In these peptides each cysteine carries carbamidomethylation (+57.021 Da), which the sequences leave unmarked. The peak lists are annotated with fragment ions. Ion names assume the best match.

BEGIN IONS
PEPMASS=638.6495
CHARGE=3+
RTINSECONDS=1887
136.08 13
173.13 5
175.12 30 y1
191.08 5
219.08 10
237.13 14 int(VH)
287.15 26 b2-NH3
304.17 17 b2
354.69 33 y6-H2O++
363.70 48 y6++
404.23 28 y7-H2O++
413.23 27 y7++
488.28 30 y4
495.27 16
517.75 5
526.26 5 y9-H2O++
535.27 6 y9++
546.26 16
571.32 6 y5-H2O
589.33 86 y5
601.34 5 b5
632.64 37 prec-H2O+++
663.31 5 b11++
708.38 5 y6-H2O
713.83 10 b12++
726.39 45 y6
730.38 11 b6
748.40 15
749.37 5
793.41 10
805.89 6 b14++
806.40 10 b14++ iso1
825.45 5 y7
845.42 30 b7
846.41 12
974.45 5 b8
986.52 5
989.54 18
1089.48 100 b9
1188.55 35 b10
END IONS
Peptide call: FRPTVEDEDVHTALER - confident
Modified residues: none
Calculated mass: 1912.9279 Da
Precursor mass error: -0.6 ppm
Cleavages seen: 11 of 15
From protein: Argininosuccinate lyase (argH, Q0RFB3)
Position in protein: 114-129
Organism: Frankia alni
Order not fixed by the main ion series: F1-R2, P3-V5, A13-L14

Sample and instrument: The sample was sourced from Frankia alni. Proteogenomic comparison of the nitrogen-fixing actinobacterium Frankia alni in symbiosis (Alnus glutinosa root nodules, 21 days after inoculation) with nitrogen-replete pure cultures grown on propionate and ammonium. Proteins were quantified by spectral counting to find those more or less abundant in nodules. Conditions of this sample: strain: ACN14a. Proteolytic enzyme: trypsin. The instrument used was Q Exactive HF.